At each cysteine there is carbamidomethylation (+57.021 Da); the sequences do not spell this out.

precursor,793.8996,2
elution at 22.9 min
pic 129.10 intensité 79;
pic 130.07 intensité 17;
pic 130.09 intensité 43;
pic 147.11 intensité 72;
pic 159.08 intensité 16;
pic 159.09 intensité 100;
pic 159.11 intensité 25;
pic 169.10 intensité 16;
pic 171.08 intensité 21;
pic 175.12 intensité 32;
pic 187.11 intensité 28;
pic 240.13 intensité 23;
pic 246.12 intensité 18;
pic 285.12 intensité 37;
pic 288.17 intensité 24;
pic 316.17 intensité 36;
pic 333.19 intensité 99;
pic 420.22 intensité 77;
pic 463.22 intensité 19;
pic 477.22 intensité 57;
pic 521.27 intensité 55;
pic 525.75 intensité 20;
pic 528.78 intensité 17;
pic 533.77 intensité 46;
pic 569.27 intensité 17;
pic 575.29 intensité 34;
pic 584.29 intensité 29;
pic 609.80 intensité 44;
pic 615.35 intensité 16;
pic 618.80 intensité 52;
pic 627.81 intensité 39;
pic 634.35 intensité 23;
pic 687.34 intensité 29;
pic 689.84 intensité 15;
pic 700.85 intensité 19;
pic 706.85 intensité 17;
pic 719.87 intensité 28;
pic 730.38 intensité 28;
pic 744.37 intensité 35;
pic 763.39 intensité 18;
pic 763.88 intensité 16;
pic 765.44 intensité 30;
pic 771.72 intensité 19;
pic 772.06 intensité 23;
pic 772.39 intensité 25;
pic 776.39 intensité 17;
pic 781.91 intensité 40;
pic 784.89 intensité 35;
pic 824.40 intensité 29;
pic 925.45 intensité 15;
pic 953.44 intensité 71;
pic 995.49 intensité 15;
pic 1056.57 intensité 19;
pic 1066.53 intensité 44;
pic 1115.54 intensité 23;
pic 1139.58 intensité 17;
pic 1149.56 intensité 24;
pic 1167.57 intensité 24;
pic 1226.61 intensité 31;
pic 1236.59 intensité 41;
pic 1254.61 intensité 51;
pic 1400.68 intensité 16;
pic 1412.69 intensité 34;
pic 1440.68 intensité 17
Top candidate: VSAGTDRHELTSWK
Confidence: 99%
Competing matches: none close
Mods: none; Formula: C68H107N21O23; Explained intensity: 73%; Bonds covered: 10 of 13; From protein: Cotranscriptional regulator ARB2A (ARB2A, Q8WUF8); Measured neutral mass: 1585.785 Da; Order not shown by the fragments: A3-D6
Identified fragments: y1-18 = 129.10 | y1-17 = 130.09 | y1 = 147.11 | int(SA) = 159.08 | imm. W = 159.09 | a2 = 159.11 | b2-18 = 169.10 | b2 = 187.11 | b3-18 = 240.13 | y2-17 = 316.17 | y2 = 333.19 | y3 = 420.22 | b9^2 = 477.22 | y4 = 521.27 | y8^2 = 528.78 | b10^2 = 533.77 | b11-18^2 = 575.29 | b11^2 = 584.29 | b12-18^2 = 618.80 | b12^2 = 627.81 | y5 = 634.35 | b7 = 687.34 | y12^2 = 700.85 | y13^2 = 744.37 | y6 = 763.39 | parent-18^2 = 784.89 | b8 = 824.40 | a9 = 925.45 | b9 = 953.44 | y8 = 1056.57 | b10 = 1066.53 | a11 = 1139.58 | b11-18 = 1149.56 | b11 = 1167.57 | a12 = 1226.61 | b12-18 = 1236.59 | b12 = 1254.61 | y12 = 1400.68 | a13 = 1412.69 | b13 = 1440.68

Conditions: The specimen is from Homo sapiens. Experimental condition: clinical group: histologically normal; time: fetal; material: testis; extract: basic reversed-phase peptide fractionation; method: basic reversed-phase fractionation, LTQ Orbitrap Elite; fraction: 22. Cleavage enzyme: trypsin. MS/MS fragmentation: HCD.